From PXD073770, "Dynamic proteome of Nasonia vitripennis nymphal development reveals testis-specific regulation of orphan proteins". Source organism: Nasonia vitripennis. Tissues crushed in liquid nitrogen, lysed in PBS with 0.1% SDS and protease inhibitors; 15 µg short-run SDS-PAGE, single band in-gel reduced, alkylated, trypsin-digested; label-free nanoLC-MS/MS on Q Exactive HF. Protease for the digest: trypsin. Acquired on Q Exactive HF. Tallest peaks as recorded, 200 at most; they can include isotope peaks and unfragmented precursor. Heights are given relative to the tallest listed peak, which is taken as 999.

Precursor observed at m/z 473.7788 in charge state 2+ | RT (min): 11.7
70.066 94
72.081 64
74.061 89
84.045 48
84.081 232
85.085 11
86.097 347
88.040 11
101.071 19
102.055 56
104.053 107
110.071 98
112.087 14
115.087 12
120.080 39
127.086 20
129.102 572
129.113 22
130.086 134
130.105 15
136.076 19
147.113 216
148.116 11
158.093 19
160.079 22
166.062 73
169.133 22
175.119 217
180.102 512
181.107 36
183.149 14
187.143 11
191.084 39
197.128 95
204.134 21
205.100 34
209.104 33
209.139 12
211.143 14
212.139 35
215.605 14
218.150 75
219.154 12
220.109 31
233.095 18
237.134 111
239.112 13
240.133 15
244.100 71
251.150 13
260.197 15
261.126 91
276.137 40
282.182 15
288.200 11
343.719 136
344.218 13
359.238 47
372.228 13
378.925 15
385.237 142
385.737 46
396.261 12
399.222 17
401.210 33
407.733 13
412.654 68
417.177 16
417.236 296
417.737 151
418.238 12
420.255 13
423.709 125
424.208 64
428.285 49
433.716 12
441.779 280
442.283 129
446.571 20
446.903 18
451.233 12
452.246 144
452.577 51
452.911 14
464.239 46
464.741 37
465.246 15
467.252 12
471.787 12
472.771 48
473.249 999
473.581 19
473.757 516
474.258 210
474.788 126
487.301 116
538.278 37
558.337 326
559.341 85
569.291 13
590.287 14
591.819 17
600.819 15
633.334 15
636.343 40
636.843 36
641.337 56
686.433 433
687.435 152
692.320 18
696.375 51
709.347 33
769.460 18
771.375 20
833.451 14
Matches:
  IM(ox)KAQALR, probability 99%
Monoisotopic mass: 945.5430 Da; Mass error: +0.1 ppm; Intensity explained: 39%; Bond coverage: 7 of 7; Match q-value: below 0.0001; Order not fixed by the main ion series: none
Ion assignments: y6 (686.43); imm L/I (86.10); y5 (558.34); y7^2 (417.24); precursor-CH4SO^2 (441.78); imm K-NH3 (84.08); y1 (175.12); y6 13C (687.44); y7^2 13C (417.74); y7-CH4SO^2 (385.24); y6^2 (343.72); precursor-CH4SO^2 13C (442.28); y4 (487.30); imm M (104.05); b2-CH4SO (197.13); b2 (261.13); y5 13C (559.34); b6-H2O (641.34); imm Q-NH3 (84.05); y3 (359.24); y7-CH4SO^2 13C (385.74); imm R (129.11); imm Q (101.07); y1-NH3 (158.09); y7 (833.45); imm R-NH3 (112.09); y6^2 13C (344.22); b4-CH4SO (396.26); y7^2 13C2 (418.24); imm K-NH3 13C (85.09); y2 (288.20)